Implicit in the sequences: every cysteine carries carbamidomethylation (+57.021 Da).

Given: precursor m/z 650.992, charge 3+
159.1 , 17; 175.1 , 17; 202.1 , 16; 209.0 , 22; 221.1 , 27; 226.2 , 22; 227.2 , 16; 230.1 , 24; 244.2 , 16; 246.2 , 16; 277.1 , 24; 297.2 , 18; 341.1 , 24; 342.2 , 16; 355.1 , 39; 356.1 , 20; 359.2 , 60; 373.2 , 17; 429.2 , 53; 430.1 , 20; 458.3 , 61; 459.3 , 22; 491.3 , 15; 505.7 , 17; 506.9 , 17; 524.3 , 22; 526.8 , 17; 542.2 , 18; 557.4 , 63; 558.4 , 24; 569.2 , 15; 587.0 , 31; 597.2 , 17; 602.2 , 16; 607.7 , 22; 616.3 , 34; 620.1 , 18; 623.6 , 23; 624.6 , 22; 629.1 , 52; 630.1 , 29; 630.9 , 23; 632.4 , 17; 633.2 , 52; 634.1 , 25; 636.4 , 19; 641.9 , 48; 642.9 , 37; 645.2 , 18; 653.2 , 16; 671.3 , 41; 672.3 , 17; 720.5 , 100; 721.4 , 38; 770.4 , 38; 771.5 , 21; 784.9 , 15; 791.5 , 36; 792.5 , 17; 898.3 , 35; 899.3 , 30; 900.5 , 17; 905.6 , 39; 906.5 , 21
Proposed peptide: PQASSAEVEM[Oxidation]NAYVVLAR, probability 99%
Elemental formula: C83H135N23O29S
Monoisotopic mass: 1949.9517 Da
Bond coverage: 14 of 17
Measured neutral mass: 1949.954 Da
Order not fixed by the main ion series: P1-Q2, S5-E7
Fragment assignments:
159.1 , 17 unassigned; 175.1 , 17 y(1); 202.1 , 16 unassigned; 209.0 , 22 unassigned; 221.1 , 27 unassigned; 226.2 , 22 b(2); 227.2 , 16 unassigned; 230.1 , 24 unassigned; 244.2 , 16 unassigned; 246.2 , 16 y(2); 277.1 , 24 unassigned; 297.2 , 18 b(3); 341.1 , 24 unassigned; 342.2 , 16 unassigned; 355.1 , 39 unassigned; 356.1 , 20 unassigned; 359.2 , 60 y(3); 373.2 , 17 unassigned; 429.2 , 53 unassigned; 430.1 , 20 unassigned; 458.3 , 61 y(4); 459.3 , 22 y(4) 13C; 491.3 , 15 unassigned; 505.7 , 17 unassigned; 506.9 , 17 unassigned; 524.3 , 22 unassigned; 526.8 , 17 y(9)++; 542.2 , 18 unassigned; 557.4 , 63 y(5); 558.4 , 24 y(5) 13C; 569.2 , 15 unassigned; 587.0 , 31 unassigned; 597.2 , 17 unassigned; 602.2 , 16 unassigned; 607.7 , 22 unassigned; 616.3 , 34 b(12)++; 620.1 , 18 unassigned; 623.6 , 23 unassigned; 624.6 , 22 unassigned; 629.1 , 52 unassigned; 630.1 , 29 unassigned; 630.9 , 23 unassigned; 632.4 , 17 unassigned; 633.2 , 52 unassigned; 634.1 , 25 unassigned; 636.4 , 19 unassigned; 641.9 , 48 unassigned; 642.9 , 37 unassigned; 645.2 , 18 p-H2O+++; 653.2 , 16 unassigned; 671.3 , 41 b(7); 672.3 , 17 b(7) 13C; 720.5 , 100 y(6); 721.4 , 38 y(6) 13C; 770.4 , 38 b(8); 771.5 , 21 b(8) 13C; 784.9 , 15 y(14)++; 791.5 , 36 y(7); 792.5 , 17 y(7) 13C; 898.3 , 35 unassigned; 899.3 , 30 unassigned; 900.5 , 17 unassigned; 905.6 , 39 y(8); 906.5 , 21 y(8) 13C

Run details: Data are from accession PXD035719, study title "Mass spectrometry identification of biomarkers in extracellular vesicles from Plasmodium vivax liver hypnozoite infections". The digest was prepared with trypsin. The fragmentation method was HCD, and the measurements were made on Orbitrap Fusion Lumos. Low-resolution MS/MS; allow 0.5 m/z on fragment masses.